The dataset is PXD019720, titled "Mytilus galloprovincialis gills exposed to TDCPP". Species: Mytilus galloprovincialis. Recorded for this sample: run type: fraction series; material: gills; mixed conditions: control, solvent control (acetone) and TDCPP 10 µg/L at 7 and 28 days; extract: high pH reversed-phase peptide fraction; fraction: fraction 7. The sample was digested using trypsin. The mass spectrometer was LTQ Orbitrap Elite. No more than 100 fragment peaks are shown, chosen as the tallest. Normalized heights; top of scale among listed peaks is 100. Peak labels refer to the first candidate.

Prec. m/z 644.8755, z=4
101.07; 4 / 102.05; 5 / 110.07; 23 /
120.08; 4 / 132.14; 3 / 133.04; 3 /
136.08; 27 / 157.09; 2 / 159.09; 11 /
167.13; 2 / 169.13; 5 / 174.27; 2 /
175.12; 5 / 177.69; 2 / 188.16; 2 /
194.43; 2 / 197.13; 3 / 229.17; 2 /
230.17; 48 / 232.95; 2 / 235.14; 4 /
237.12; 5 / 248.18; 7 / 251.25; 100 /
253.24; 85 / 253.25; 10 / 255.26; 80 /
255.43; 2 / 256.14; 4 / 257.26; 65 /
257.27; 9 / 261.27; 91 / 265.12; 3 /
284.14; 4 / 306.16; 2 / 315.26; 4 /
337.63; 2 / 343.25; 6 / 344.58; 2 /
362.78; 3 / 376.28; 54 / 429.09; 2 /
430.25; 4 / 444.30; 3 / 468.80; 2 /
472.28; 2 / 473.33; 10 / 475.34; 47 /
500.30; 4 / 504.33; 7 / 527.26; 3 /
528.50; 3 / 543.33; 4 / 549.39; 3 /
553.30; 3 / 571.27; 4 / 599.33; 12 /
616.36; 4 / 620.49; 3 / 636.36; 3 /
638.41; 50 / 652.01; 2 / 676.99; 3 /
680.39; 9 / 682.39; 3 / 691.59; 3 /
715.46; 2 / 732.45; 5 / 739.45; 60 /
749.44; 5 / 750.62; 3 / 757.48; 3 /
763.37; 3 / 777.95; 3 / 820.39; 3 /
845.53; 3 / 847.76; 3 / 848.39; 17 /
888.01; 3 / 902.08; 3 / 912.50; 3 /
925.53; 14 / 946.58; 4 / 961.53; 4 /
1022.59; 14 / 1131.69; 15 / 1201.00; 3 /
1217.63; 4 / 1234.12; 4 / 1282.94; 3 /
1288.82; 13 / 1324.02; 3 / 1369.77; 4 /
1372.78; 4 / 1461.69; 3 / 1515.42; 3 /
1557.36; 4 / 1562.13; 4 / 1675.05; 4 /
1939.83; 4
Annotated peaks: y1 +K[TMT6plex] (376.28), y2 +V (475.34), y3 +Y (638.41), y4 +T (739.45), y5 +W (925.53), y6 +P (1022.59), b3 +[TMT6plex]-TRE (616.36), b9^2 (777.95), b3-NH3 (599.33), b12-NH3^2 (961.53), Imm-Q (101.07), Imm-E (102.05), Imm-Y (136.08), Imm-W (159.09), cleaved tag (230.17)
Match: [TMT6plex]-TREPLK[TMT6plex]QNEPWTYVK[TMT6plex]
Chance of being right: 0.99
PTMs: a TMT 6/10/11-plex tag on the N-terminus, a TMT 6/10/11-plex tag on K6 and a TMT 6/10/11-plex tag on K15
Theoretical neutral mass: 2575.4731 Da
Precursor mass error: -0.1 ppm
Share of listed intensity explained: 32%
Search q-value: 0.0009
Protein match: Uncharacterized protein (MGAL_10B059427, A0A8B6BHI6)
Protein positions: 104-118
Taxon: Mytilus galloprovincialis
Observed mass: 2575.473 Da
Order not shown by the fragments: T1-E3, P4-E9